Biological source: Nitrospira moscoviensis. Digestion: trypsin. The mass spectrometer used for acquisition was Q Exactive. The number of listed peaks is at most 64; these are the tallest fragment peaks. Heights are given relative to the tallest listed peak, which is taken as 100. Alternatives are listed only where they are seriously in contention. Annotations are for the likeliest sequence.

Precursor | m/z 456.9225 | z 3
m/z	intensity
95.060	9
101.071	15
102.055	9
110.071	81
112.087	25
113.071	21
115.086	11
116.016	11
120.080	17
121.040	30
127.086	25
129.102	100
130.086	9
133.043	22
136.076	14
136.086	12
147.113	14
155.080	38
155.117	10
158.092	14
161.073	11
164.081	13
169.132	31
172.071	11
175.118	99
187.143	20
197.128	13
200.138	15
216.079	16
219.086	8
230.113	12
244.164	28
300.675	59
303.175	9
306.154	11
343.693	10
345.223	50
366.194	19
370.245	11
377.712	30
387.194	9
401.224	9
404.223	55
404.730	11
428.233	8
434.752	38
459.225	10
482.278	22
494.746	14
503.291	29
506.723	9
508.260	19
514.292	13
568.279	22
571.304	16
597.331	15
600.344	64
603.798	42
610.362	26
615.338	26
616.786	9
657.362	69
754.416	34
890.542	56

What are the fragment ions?
| m/z | ion |
|---|---|
| 175.118 | y1 |
| 303.175 | y2 |
| 404.223 | y3 |
| 503.291 | y4 |
| 600.344 | y5 |
| 300.675 | y5++ |
| 657.362 | y6 |
| 754.416 | y7 |
| 377.712 | y7++ |
| 428.233 | y8++ |
| 200.138 | b2 |
| 370.245 | b4 |
| 514.292 | b6 |
| 615.338 | b7 |
| 158.092 | y1-NH3 |
| 387.194 | y3-NH3 |
| 597.331 | b7-H2O |
| 101.071 | immonium Q |
| 112.087 | immonium R-NH3 |

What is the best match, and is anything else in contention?
#1 KAIGSGTPGPVTQR (very strong)

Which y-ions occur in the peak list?
y1, y2, y3, y4, y5, y6, y7 and y8.

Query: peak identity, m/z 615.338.
The ion b7 accounts for m/z 615.338: the first 7 residues (KAIGSGT), charge 1+.

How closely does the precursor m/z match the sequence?
m/z calculated: 456.9246. Resulting error: -4.7 ppm.